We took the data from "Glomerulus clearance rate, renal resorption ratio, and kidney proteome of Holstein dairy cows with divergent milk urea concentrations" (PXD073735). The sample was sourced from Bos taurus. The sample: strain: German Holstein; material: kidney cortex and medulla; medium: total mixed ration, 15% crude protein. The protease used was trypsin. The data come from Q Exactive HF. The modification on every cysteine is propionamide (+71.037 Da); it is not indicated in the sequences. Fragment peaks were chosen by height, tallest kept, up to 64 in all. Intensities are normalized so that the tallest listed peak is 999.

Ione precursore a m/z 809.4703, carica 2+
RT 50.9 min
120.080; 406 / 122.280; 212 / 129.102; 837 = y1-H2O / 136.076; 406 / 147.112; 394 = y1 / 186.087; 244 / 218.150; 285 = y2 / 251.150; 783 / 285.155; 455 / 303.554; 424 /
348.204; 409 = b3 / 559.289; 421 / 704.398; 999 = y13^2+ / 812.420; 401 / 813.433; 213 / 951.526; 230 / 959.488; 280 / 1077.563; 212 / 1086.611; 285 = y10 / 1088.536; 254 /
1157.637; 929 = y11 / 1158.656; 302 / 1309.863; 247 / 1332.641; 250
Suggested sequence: LPHLAGTEQNLLLAK
Est. probability: 90%
Elemental formula: C73H124N20O21; Calculated monoisotopic mass: 1616.9250 Da; Matched intensity: 42%; Cleavages seen: 6 of 14; Source protein: N-acetylated-alpha-linked acidic dipeptidase 2 (NAALAD2, A0AAA9TAD7); Protein's organism: Bos taurus; Precursor neutral mass: 1616.926 Da; Order taken from the database: L1-P2, G6-L13